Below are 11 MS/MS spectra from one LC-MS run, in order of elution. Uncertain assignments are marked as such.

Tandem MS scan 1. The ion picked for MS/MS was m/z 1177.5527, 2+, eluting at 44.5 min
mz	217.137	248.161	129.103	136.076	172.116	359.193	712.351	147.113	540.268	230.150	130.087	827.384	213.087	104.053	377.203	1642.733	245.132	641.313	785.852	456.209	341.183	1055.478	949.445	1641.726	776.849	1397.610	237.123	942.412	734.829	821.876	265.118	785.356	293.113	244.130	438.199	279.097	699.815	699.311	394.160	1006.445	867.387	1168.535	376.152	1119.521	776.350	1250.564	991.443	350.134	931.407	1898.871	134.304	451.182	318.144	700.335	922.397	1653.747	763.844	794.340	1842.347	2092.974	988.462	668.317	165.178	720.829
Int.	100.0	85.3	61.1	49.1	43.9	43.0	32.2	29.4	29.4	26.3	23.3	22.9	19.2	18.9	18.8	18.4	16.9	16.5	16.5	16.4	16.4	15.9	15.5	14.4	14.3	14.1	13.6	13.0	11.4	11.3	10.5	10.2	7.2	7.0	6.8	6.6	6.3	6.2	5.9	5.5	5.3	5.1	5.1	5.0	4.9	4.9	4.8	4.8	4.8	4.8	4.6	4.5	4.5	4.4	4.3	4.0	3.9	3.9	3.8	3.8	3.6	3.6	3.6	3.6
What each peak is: y1 +K 147.113; y2 +T 248.161; y3 +E 377.203; y4 +Y 540.268; y5 +T 641.313; y6 +A 712.351; y7 +D 827.384; y13 1653.747; y16^2 +DKD 1006.445; b2 +ML 245.132; b6 700.335; b10 1250.564; b13 +LYD 1641.726; y1-18 129.103; y1-17 130.087; y2-18 230.150; y3-18 359.193; a2 217.137; p-17^2 1168.535; internal PD 213.087; internal TY-28 237.123; internal DK 244.130; internal TY 265.118; internal YD 279.097; internal YE 293.113; internal PDK 341.183; internal YDA 350.134; internal TYE-18 376.152; internal TYE 394.160; internal YDAT 451.182; internal PDKD 456.209; imm M 104.053; imm Y 136.076; b13 isotope 1642.733
Call: MLPDKDC[+57.0215]RYALYDATYETK isolated at M+1 (99%)

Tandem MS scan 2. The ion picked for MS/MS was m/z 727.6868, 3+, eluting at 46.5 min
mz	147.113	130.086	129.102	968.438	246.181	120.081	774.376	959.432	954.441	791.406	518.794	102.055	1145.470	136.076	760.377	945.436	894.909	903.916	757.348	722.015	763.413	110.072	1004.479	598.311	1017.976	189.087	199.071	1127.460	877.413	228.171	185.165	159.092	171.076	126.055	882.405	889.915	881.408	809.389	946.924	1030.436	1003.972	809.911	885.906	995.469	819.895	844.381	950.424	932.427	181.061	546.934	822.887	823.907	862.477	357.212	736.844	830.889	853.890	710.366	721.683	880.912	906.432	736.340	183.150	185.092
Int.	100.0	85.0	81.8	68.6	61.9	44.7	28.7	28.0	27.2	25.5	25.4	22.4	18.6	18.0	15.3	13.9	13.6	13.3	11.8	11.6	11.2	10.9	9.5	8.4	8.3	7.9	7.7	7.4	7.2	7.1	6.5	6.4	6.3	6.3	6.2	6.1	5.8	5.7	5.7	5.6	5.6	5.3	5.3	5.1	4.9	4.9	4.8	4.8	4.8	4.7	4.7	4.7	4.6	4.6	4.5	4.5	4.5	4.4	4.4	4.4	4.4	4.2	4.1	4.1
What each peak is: y1 +K 147.113; y2 +V 246.181; y6 710.366; y9^2 +GLR 518.794; b8 844.381; b10 +GE 1030.436; b11 +D 1145.470; b14^2 +GLR 736.340; b17^2 +AYT 903.916; b18^2 +E 968.438; b19^2 +V 1017.976; y1-18 129.102; y1-17 130.086; y2-18 228.171; y3-18 357.212; b2-18 199.071; b11-18 1127.460; b17-18^2 894.909; b18-18^2 959.432; a1 102.055; a2 189.087; p-18^3 721.683; p-17^3 722.015; imm Y 136.076; b14^2 isotope 736.844
Call: ESGN[+0.9840]GRELGEDGLRAYTEVK (75%)

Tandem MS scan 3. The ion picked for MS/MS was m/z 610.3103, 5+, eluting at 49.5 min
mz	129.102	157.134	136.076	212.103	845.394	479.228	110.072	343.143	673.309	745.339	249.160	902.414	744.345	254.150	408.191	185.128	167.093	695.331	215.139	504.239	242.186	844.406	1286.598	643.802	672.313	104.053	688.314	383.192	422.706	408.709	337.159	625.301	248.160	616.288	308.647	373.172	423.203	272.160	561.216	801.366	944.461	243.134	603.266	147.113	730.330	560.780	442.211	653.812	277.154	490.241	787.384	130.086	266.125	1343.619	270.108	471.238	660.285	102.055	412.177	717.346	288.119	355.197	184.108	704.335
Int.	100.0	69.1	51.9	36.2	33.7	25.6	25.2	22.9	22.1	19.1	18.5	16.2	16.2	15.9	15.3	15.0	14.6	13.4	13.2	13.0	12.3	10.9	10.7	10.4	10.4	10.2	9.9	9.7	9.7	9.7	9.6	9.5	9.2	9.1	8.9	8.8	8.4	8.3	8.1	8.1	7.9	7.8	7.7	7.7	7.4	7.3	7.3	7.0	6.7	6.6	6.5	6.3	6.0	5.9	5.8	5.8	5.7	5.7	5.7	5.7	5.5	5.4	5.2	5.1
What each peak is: y1 +K 147.113; y2 +T 248.160; y3 +C[+57.0215] 408.191; y4 +A 479.228; y5 +H 616.288; y5^2 308.647; y6 +G 673.309; y6^2 337.159; y7 +A 744.345; y8 +T 845.394; y8^2 423.203; y9 +V 944.461; y12 +PNM 1286.598; y12^2 643.802; b2 +AL 185.128; b6 745.339; b6^2 373.172; b7 +V 844.406; b7^2 422.706; b8^2 +Y 504.239; b9^2 +L 560.780; b10^2 +E 625.301; b11^2 +G 653.812; b12^2 +T 704.335; y1-18 129.102; y1-17 130.086; b12-18^2 695.331; a2 157.134; a6 717.346; internal PN-28 184.108; internal PN 212.103; internal TL 215.139; internal LK 242.186; internal LE 243.134; internal YL-28 249.160; internal GTL-18 254.150; internal AGH 266.125; internal EGT-18 270.108; internal GTL 272.160; internal YL 277.154; internal EGT 288.119; internal PNM 343.143; internal PNMV 442.211; internal KPNM 471.238; internal NDH[+57.0215]H 561.216; imm E 102.055; imm M 104.053; imm H 110.072; imm Y 136.076
Call: ALNDH[+57.0215]HVYLEGTLLKPNMVTAGHAC[+57.0215]TK (30%) / ALNDHH[+57.0215]VYLEGTLLKPNMVTAGHAC[+57.0215]TK (30%) / [+57.0215]-ALNDHHVYLEGTLLKPNMVTAGHAC[+57.0215]TK (10%) / ALND[+57.0215]HHVYLEGTLLKPNMVTAGHAC[+57.0215]TK (5%)
These differ only in where the modification sits.

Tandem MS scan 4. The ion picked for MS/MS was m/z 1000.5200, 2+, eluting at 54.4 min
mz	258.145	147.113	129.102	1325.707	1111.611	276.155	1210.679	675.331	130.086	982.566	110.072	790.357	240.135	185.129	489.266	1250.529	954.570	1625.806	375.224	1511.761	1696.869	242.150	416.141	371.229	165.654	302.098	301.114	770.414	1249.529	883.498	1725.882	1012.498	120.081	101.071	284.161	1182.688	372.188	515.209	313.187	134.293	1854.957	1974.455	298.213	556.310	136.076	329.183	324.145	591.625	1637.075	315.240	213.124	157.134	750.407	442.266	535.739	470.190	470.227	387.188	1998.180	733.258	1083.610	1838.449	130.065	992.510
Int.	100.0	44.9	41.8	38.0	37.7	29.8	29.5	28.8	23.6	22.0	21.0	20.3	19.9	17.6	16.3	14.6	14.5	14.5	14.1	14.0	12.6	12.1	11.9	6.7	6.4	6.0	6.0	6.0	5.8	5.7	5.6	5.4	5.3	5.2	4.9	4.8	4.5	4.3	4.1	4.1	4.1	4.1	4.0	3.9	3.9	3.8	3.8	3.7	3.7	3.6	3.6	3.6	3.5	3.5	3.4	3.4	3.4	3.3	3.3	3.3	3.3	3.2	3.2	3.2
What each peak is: y1 +K 147.113; y2 +E 276.155; y3 +V 375.224; y4 +N 489.266; y6 +GE 675.331; y7 +N[+0.9840] 790.357; b3 +SGL 258.145; b4 +L 371.229; b5 +A 442.266; b8 +GDR 770.414; b9 +L 883.498; b10 +V 982.566; b11 +E 1111.611; b11^2 556.310; b12 +V 1210.679; b13 +N[+0.9840] 1325.707; b15 +GE 1511.761; b16 +N 1625.806; y1-18 129.102; y1-17 130.086; b3-18 240.135; a10 954.570; a11 1083.610; a12 1182.688; internal LA-28 157.134; internal LA 185.129; internal LAG 242.150; internal LLA 298.213; internal GEN 301.114; internal N[+0.9840]GE 302.098; internal N[+0.9840]GEN 416.141
Call: SGLLAGDRLVEVN[+0.9840]GENVEK (99%)

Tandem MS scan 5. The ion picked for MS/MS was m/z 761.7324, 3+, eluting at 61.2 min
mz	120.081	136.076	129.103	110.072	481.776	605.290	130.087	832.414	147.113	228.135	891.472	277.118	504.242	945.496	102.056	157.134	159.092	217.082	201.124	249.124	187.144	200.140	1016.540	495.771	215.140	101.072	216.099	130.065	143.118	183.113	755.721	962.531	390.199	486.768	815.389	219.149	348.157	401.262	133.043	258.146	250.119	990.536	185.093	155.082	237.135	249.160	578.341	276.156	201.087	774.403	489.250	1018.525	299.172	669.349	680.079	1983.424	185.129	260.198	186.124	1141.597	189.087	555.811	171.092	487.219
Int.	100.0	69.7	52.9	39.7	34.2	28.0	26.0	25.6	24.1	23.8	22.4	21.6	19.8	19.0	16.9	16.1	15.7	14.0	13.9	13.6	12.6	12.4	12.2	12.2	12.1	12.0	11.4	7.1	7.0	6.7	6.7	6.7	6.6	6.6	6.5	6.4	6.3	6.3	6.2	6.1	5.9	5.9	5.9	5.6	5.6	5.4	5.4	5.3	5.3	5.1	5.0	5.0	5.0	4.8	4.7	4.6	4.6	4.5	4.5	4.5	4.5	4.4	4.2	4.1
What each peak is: y1 +K 147.113; y2 +E 276.156; y3 +N 390.199; y4 +N 504.242; y5 +T 605.290; y7 +NI 832.414; y8 +I 945.496; y9 +A 1016.540; b8 891.472; b9 +V 990.536; b9^2 495.771; b12^2 +FEA 669.349; y1-18 129.103; y1-17 130.087; y2-18 258.146; y2-17^2 130.065; y4-17 487.219; y7-17 815.389; b9-18^2 486.768; b14-17^2 774.403; a2 143.118; p-17^3 755.721; p^2 1141.597; internal AI-28 157.134; internal AI 185.129; internal GK 186.124; internal IT-28 187.144; internal SE-28 189.087; internal IN-28 200.140; internal EA 201.087; internal IT 215.140; internal TN 216.099; internal SE 217.082; internal IN 228.135; internal FE-28 249.124; internal FE 277.118; internal AIN 299.172; internal FEA 348.157; imm E 102.056; imm F 120.081; imm Y 136.076
Call: LGRGKYSEVFEAINITNNEK isolated at M+1 (99%)

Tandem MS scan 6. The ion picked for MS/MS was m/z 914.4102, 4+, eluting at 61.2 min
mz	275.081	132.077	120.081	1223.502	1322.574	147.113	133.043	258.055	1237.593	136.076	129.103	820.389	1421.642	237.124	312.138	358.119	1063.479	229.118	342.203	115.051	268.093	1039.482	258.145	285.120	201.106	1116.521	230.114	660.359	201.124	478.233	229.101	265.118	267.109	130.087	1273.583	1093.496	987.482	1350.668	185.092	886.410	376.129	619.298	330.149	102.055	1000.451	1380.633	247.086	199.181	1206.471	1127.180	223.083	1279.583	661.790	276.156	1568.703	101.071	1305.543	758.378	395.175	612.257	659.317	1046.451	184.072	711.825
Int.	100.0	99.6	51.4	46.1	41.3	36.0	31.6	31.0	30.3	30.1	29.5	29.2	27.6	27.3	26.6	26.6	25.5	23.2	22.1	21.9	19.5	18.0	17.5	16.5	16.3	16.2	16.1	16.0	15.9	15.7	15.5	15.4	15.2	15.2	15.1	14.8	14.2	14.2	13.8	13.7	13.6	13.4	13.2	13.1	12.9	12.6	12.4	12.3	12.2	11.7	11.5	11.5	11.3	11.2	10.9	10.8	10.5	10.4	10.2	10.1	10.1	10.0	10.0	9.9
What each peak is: y1 +K 147.113; y5 660.359; y6 +C[+57.0215] 820.389; y8 +NE 1063.479; y9 +C[+57.0215] 1223.502; y9^2 612.257; y10 +V 1322.574; y10^2 661.790; y11 +V 1421.642; y12 +F 1568.703; b2 +NC[+57.0215] 275.081; b3 +T 376.129; y1-18 129.103; y1-17 130.087; y8-17 1046.451; y9-17 1206.471; y10-17 1305.543; b2-17 258.055; b3-18 358.119; a2 247.086; internal PM-28 201.106; internal PM 229.101; internal TQ 230.114; internal TY-28 237.124; internal TY 265.118; internal PMT-18 312.138; internal PMT 330.149; imm Q 101.071; imm E 102.055; imm F 120.081; imm C(cam) 133.043; imm Y 136.076
Call: NC[+57.0215]TYTQVQTRSADEPMTTFVVC[+57.0215]NEC[+57.0215]GNRWK isolated at M+2 (90%)

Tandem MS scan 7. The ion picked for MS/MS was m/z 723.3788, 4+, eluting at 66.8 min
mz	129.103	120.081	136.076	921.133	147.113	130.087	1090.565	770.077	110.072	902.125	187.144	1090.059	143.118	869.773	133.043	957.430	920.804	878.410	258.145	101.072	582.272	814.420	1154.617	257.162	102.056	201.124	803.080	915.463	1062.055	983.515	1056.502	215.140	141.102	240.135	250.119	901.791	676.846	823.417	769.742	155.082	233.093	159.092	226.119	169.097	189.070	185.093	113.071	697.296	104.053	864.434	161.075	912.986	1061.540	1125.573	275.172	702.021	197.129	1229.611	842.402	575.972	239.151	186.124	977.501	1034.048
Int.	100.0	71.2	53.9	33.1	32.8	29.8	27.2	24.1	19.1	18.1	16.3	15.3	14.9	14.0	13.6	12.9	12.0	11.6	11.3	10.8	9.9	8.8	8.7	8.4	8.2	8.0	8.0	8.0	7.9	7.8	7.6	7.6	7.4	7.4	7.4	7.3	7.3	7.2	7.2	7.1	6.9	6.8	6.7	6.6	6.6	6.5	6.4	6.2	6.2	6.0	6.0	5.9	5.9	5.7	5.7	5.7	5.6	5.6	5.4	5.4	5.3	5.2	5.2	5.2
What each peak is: y1 +K 147.113; y2 +Q 275.172; y4 +C[+57.0215]F 582.272; y5 +D 697.296; y19^2 1125.573; y24^3 901.791; y25^3 +G 920.804; b2 +KG 186.124; b22^3 769.742; y1-18 129.103; y1-17 130.087; y2-18 257.162; y2-17 258.145; b2-17 169.097; internal GPA 226.119; imm Q 101.072; imm E 102.056; imm F 120.081; imm C(cam) 133.043; b22^3 isotope 770.077; y24^3 isotope 902.125; y25^3 isotope 921.133
Call: KGPAEGVLTLRARPPSEGEFVDC[+57.0215]FQK isolated at M+2 (90%)

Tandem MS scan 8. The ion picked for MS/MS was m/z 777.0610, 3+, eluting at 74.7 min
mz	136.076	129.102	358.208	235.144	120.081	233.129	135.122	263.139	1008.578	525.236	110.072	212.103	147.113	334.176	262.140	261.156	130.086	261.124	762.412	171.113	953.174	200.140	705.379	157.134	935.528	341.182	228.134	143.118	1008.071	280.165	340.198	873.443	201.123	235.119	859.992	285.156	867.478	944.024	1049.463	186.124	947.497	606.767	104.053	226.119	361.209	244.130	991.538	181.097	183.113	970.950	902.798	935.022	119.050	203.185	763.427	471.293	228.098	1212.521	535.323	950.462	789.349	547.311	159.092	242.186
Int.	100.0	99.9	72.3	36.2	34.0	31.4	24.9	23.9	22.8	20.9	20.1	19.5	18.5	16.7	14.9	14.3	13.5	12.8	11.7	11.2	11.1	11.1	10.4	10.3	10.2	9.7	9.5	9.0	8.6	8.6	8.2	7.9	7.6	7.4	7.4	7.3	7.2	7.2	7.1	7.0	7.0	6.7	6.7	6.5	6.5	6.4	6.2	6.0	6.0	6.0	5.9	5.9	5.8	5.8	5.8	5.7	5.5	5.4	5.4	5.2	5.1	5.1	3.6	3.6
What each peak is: y1 +K 147.113; y2 +N 261.156; y3 +P 358.208; y4 +L 471.293; y7 +GFS 762.412; b2 +YP 261.124; b10 1212.521; b10^2 606.767; y1-18 129.102; y1-17 130.086; y2-17 244.130; y3-18 340.198; y3-17 341.182; y8-17 873.443; a2 233.129; imm F 120.081; imm Y 136.076
Call: YPYSSRSQENILQGFSLPNK isolated at M+1 (90%)

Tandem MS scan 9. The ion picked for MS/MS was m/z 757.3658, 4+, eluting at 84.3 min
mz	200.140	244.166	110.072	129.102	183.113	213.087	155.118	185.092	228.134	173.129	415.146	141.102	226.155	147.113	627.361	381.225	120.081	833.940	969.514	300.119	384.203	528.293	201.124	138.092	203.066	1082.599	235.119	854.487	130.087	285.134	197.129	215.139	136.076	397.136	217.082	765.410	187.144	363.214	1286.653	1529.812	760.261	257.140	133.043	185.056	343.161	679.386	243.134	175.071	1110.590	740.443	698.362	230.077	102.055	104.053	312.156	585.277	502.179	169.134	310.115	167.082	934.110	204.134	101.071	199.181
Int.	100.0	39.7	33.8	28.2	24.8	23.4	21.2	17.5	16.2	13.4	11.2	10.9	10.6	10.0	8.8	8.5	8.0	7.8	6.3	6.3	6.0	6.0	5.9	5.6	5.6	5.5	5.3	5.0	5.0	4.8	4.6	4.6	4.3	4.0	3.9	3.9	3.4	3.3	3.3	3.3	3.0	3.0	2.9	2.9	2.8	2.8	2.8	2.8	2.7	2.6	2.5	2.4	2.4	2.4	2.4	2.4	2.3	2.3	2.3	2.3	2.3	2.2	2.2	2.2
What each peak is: y1 +K 147.113; y2 +P 244.166; y3 +H 381.225; y4 +F 528.293; y5 +V 627.361; y6 +I 740.443; y7 +N 854.487; y8 +D 969.514; y9 +L 1082.599; y11^2 +FK 679.386; y13 +GD 1529.812; y13^2 765.410; y14^2 +H 833.940; b2 +NL 228.134; y1-18 129.102; y1-17 130.087; y2-18 226.155; y3-18 363.214; a2 200.140; internal DS-28 175.071; internal DS-18 185.056; internal PD-28 185.092; internal DS 203.066; internal PD 213.087; internal SE 217.082; internal DN 230.077; internal HP 235.119; internal FH-28 257.140; internal FH 285.134; internal PDS 300.119; internal HGD 310.115; internal LDN 343.161; internal VFH 384.203; internal PDSD 415.146; internal PDSDS 502.179; imm E 102.055; imm H 110.072; imm F 120.081; imm C(cam) 133.043
Call: NLPDSDSEEC[+57.0215]LVHGDFKLDNIVFHPK isolated at M+1 (99%)

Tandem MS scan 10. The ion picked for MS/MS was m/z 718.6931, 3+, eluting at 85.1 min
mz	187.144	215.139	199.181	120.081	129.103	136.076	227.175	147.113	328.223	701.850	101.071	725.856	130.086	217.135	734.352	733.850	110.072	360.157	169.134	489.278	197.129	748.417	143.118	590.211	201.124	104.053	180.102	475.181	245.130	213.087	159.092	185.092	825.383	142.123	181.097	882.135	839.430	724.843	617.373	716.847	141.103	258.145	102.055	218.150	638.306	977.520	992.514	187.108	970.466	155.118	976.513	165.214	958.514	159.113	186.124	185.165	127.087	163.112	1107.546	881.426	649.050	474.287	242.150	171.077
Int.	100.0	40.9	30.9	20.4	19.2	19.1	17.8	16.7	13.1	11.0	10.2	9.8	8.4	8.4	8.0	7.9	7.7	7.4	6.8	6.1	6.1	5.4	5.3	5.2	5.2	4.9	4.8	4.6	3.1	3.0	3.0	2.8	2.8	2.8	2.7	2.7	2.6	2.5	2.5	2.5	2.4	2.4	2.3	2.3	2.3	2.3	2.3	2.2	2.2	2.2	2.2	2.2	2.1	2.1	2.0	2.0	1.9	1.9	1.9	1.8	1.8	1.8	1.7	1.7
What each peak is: y1 +K 147.113; y4 +RGE 489.278; y5 +K 617.373; y6 +M 748.417; y12^2 725.856; b2 +TI 215.139; b3 +I 328.223; y1-18 129.103; y1-17 130.086; y2-18 258.145; y8-18 958.514; y12-18^2 716.847; b2-18 197.129; a2 187.144; internal DP-28 185.092; internal II-28 199.181; internal DP 213.087; internal PF-28 217.135; internal II 227.175; internal PF 245.130; internal DPF 360.157; internal DPFD 475.181; internal PFDDD 590.211; imm E 102.055; imm M 104.053; imm F 120.081
Call: TIILM[+15.9949]DPFDDDLMKRGEK isolated at M+1 (70%) / TIILMDPFDDDLM[+15.9949]KRGEK isolated at M+1 (20%)
These differ only in where the modification sits.

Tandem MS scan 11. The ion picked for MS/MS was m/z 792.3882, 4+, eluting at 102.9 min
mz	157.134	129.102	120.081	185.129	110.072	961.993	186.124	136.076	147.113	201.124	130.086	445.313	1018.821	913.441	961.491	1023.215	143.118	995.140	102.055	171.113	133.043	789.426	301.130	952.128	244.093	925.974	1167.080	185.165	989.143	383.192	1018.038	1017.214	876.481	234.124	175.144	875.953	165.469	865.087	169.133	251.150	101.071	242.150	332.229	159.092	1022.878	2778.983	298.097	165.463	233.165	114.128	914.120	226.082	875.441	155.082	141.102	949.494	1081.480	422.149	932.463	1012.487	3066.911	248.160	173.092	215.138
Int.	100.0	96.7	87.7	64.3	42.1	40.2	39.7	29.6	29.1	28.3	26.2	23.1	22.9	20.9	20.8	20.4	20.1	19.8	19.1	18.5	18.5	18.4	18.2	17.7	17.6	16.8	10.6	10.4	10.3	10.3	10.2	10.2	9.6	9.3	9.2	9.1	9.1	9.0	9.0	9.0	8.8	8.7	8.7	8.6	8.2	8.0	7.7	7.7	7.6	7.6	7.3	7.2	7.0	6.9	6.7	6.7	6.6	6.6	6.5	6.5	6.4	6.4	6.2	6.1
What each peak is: y1 +K 147.113; y3 +GK 332.229; y4 +L 445.313; y9 876.481; y15^2 789.426; y17^2 +GD 875.441; y18^2 +T 925.974; y19^2 +A 961.491; y20^2 +L 1018.038; y25^3 913.441; b2 +LA 185.129; y1-18 129.102; y1-17 130.086; a2 157.134; internal VA-28 143.118; internal AT-18 155.082; internal VA 171.113; internal AT 173.092; internal GK 186.124; internal EN-18 226.082; internal EN 244.093; internal HL 251.150; internal C[+57.0215]H 298.097; internal NFC[+57.0215] 422.149; imm E 102.055; imm H 110.072; imm F 120.081; imm C(cam) 133.043; y19^2 isotope 961.993
Call: LAENFC[+57.0215]VC[+57.0215]HLATGDMLRAMVASGSELGKK isolated at M+1 (85%)

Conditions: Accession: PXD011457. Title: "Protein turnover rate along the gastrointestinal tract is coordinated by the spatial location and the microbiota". Biological source: Mus musculus. Protease used: trypsin. For these spectra the fragmentation method was HCD.